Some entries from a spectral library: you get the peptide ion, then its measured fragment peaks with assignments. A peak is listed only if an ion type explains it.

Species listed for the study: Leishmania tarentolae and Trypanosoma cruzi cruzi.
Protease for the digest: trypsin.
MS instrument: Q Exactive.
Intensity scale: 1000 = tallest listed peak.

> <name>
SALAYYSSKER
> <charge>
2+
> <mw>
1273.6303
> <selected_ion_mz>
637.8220
mass,rel. int.,Ion
112.087,87,imm. R-NH3
131.082,373,a2
136.076,354,imm. Y
157.134,150,int. AL-CO
159.076,551,b2
175.120,342,y1
185.129,149,int. AL
254.150,109,b3-H2O
258.145,107,int. KE
272.160,1000,b3
315.202,106,a4
325.188,88,b4-H2O
343.198,303,b4
502.247,104,y8²⁺
519.287,190,y4
558.783,78,y9²⁺
606.320,533,y5
769.385,854,y6
915.430,61,y7-NH3
932.450,966,y7
1003.485,793,y8
1116.567,110,y9
END
Confidence: secure

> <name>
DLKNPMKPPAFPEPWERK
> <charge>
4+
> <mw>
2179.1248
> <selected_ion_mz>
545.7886
mass,rel. int.,Ion
159.092,286,imm. W
169.097,146,int. PA
195.113,42,int. PP
199.108,175,int. PE-CO
201.123,372,a2
212.103,41,int. NP
227.102,236,int. PE
229.120,65,b2
256.145,76,int. PW-CO
260.140,116,int. MK
266.149,66,int. PPA
284.139,71,int. PW
303.214,127,y2
316.166,61,int. PAF
343.143,47,int. NPM
358.196,112,y5²⁺
413.220,192,int. PPAF
432.256,133,y3
453.243,58,b4-H2O
454.233,68,b4-NH3
471.255,313,b4
568.301,64,b5
618.335,244,y4
620.334,63,b11²⁺
622.339,42,int. PMKPPA
639.313,103,int. PPAFPE
677.345,64,y11²⁺
698.360,46,y5-NH3
699.349,99,b6
715.389,1000,y5
826.422,39,y6-H2O
827.438,48,b7
844.429,86,y6
941.484,258,y7
1256.640,42,y10
1257.636,54,y10 M+1
1258.643,55,y10 M+2
END
Confidence: secure

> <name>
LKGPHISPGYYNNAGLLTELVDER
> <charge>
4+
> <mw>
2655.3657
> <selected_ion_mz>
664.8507
mass,rel. int.,Ion
186.087,239,int. NA
187.144,63,int. LT-CO
197.129,70,int. LT-H2O
199.180,88,int. LL-CO
203.102,75,int. TE-CO
215.139,101,int. LT
227.175,70,int. LL
229.094,60,int. NN
231.097,169,int. TE
278.112,66,int. YN
304.161,974,y2
419.188,351,y3
481.245,77,b13³⁺
518.256,491,y4
525.791,152,b10²⁺
607.317,90,b11²⁺
631.340,600,y5
646.404,91,b6
721.365,217,b13²⁺
733.437,117,b7
756.881,182,b14²⁺
760.382,454,y6
776.393,73,b15-H2O²⁺
776.886,157,b15-NH3²⁺
777.385,180,b15-NH3²⁺ M+1
785.392,471,b15²⁺
841.934,290,b16²⁺
861.432,1000,y7
887.511,64,b9
898.482,62,b17²⁺
898.978,126,b17²⁺ M+1
939.990,64,b18-H2O²⁺
956.499,89,y8-H2O
974.517,443,y8
1005.007,71,b19-NH3²⁺
1050.573,159,b10
1087.596,80,y9
1144.621,209,y10
1213.645,77,b11
END
Confidence: secure

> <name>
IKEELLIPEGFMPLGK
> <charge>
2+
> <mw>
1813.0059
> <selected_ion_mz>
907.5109
mass,rel. int.,Ion
129.102,304,y1-H2O
204.134,84,y2
242.186,94,b2
259.093,26,int. EE
354.165,30,int. EEL-H2O
356.219,28,int. ELL
371.230,76,b3
372.174,87,int. EEL
396.260,30,y4-H2O
414.271,454,y4
431.193,54,int. PEGF
485.261,82,int. EELL
500.273,79,b4
545.310,67,y5
562.234,56,int. PEGFM
585.362,45,a5
595.346,31,b5-H2O
613.355,160,b5
698.448,63,a6
708.427,44,b6-H2O
726.439,247,b6
749.401,84,y7
811.530,56,a7
839.525,216,b7
957.485,39,y9-H2O
975.496,1000,y9
1088.580,261,y10
1201.670,127,y11
1314.747,69,y12
1400.746,29,b12
1443.803,43,y13
1572.827,94,y14
END
Confidence: secure

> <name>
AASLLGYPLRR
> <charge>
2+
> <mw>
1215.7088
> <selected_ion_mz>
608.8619
mass,rel. int.,Ion
86.097,595,imm. L/I
112.087,105,imm. R-NH3
115.086,308,a2
136.075,348,imm. Y
143.081,358,b2
173.127,142,int. SL-CO
175.118,1000,y1
201.124,123,int. SL
212.103,216,b3-H2O
230.112,759,b3
315.203,158,a4
325.186,482,b4-H2O
343.196,373,b4
381.227,169,y6²⁺
437.768,204,y7²⁺
494.308,235,y8²⁺
524.326,288,y4-NH3
537.822,512,y9²⁺
541.358,415,y4
573.336,157,y10²⁺
599.855,413,precursor-H2O²⁺
687.388,178,y5-NH3
744.412,863,y6-NH3
761.437,476,y6
857.502,487,y7-NH3
874.526,271,y7
1042.594,255,b10
END
Confidence: secure